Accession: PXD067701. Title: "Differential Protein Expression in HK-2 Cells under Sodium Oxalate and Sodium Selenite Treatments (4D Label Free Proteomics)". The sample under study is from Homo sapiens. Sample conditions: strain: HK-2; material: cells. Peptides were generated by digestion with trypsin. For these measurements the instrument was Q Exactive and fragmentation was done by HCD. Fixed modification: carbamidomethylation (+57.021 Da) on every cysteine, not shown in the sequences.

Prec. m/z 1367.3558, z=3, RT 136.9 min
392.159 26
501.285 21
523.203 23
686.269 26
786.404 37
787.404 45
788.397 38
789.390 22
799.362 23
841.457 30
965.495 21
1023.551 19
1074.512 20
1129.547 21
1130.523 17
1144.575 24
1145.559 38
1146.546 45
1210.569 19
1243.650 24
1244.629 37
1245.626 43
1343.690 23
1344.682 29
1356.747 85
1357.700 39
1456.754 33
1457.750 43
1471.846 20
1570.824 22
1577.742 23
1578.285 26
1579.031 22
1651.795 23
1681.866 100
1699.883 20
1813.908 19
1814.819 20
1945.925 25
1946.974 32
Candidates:
1) NYNMYIFPVHWQFGQLDQHPIDGYLSHTELAPLR (60%)
Neutral mass: 4099.046 Da
Peak assignments:
y9 1023.551
y12 1356.747
y15 1681.866
y15 2+ 841.457
y17 1946.974
b3 392.159
b4 523.203
b5 686.269
b6 799.362
y17-NH3 2+ 965.495
y22-NH3 2+ 1245.626